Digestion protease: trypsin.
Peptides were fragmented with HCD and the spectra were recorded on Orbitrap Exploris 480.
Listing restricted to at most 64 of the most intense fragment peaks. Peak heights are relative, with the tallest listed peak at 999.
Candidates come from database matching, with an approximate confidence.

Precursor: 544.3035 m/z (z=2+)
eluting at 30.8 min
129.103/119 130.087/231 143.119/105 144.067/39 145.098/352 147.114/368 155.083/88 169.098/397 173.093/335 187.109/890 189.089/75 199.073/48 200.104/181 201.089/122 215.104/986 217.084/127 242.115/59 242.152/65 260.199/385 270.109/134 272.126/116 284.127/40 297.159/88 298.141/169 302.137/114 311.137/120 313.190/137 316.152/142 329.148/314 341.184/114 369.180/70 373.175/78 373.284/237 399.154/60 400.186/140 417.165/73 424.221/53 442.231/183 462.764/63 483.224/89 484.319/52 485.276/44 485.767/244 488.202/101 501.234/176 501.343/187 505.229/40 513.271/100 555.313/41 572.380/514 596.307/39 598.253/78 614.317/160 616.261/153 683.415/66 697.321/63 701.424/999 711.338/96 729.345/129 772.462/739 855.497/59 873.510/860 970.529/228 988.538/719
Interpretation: VDTAEAQIIK (confident, 99%)
Theoretical neutral mass: 1086.5921 Da
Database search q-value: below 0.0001
Observed mass: 1086.592 Da
Interpreted peaks: 147.114 -> y1; 260.199 -> y2; 373.284 -> y3; 501.343 -> y4; 572.380 -> y5; 701.424 -> y6; 772.462 -> y7; 873.510 -> y8; 988.538 -> y9; 215.104 -> b2; 316.152 -> b3; 129.103 -> y1-H2O; 130.087 -> y1-NH3; 484.319 -> y4-NH3; 683.415 -> y6-H2O; 855.497 -> y8-H2O; 970.529 -> y9-H2O; 485.767 -> y9-H2O++; 298.141 -> b3-H2O; 369.180 -> b4-H2O; 697.321 -> b7-H2O; 187.109 -> a2; 145.098 -> int(TA-CO); 155.083 -> int(TA-H2O); 173.093 -> int(TA); 189.089 -> int(DT-CO); 199.073 -> int(DT-H2O); 200.104 -> int(AQ); 201.089 -> int(AE); 217.084 -> int(DT); 242.152 -> int(QI); 272.126 -> int(AEA); 284.127 -> int(TAE-H2O); 302.137 -> int(TAE); 311.137 -> int(EAQ-H2O); 313.190 -> int(AQI); 329.148 -> int(EAQ); 373.175 -> int(TAEA); 400.186 -> int(AEAQ); 417.165 -> int(DTAE); 442.231 -> int(EAQI)